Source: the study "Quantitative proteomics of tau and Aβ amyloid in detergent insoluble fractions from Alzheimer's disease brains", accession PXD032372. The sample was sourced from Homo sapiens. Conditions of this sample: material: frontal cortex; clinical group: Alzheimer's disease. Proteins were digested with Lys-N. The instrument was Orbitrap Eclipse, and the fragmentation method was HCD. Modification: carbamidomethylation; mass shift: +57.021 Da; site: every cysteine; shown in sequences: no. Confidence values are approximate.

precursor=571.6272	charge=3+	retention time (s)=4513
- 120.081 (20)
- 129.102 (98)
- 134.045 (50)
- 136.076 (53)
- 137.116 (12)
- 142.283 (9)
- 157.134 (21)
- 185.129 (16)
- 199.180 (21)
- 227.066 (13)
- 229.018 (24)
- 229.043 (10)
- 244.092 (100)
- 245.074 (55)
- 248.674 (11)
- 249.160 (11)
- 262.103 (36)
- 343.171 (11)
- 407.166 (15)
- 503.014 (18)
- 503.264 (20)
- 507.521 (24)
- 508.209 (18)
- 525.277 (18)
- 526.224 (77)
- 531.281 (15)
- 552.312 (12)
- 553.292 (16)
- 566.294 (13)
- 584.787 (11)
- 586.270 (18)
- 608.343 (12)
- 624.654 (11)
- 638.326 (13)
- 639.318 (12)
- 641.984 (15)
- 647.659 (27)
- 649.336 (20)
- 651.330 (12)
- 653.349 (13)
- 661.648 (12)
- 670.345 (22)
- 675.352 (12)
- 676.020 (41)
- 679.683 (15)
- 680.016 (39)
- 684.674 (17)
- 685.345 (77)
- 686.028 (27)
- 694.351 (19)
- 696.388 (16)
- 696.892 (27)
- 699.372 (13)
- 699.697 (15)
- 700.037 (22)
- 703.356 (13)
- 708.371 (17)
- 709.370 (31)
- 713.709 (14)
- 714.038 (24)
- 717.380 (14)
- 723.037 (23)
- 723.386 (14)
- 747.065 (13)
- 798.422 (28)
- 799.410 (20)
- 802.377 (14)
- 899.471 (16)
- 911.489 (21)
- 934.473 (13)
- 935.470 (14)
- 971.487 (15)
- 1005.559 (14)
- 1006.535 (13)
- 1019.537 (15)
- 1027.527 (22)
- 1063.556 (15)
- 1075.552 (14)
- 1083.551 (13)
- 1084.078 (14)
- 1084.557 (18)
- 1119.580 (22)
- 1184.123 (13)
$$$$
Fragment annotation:
y5: 526.224
y6 +I: 639.318
y7 +Y: 802.377
b5: 586.270
b6 +V: 685.345
b6^2: 343.171
b7 +L: 798.422
b8 +I: 911.489
y5-18: 508.209
imm. Y: 136.076
Suggested sequence: KEAPCVLIYIPDGHT
Reliability: 0.90
Other contenders: n/a
Modified residues: only the fixed ones; Chemical formula: C77H121N19O23S; Theoretical neutral mass: 1711.8603 Da; Mass error: -0.3 ppm; Intensity explained: 18%; Protein's organism: Homo sapiens; Residues the ladder does not order: K1-C5, P11-T15